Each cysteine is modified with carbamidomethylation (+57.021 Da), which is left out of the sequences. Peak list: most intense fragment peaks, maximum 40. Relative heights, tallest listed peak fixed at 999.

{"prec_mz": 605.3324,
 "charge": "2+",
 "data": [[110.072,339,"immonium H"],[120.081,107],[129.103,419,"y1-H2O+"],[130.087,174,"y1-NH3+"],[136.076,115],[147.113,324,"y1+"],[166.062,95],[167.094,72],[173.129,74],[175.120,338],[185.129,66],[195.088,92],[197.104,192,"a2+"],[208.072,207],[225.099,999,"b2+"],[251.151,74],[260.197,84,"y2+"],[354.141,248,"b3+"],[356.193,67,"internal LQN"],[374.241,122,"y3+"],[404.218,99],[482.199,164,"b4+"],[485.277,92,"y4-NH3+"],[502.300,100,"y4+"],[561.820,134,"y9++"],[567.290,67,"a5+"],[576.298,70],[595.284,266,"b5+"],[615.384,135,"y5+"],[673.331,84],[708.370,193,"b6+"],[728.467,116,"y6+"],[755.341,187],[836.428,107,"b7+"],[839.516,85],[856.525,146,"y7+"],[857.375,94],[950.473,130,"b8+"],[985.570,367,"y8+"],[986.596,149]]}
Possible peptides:
1. SHEQLLQNIK [0.99]
Chemical formula: C52H88N16O17 | Calculated monoisotopic mass: 1208.6513 Da | Mass error: -0.9 ppm | Matched intensity: 71% | Backbone bonds with an ion: 9 of 9 | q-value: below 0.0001 | Source protein: Isoform 3 of Dystonin (DST, Q03001-3) | Residues: 1537-1546 | Organism: Homo sapiens

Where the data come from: Material from Homo sapiens was analysed. Digestion: trypsin. Mass spectrometer: Q Exactive HF.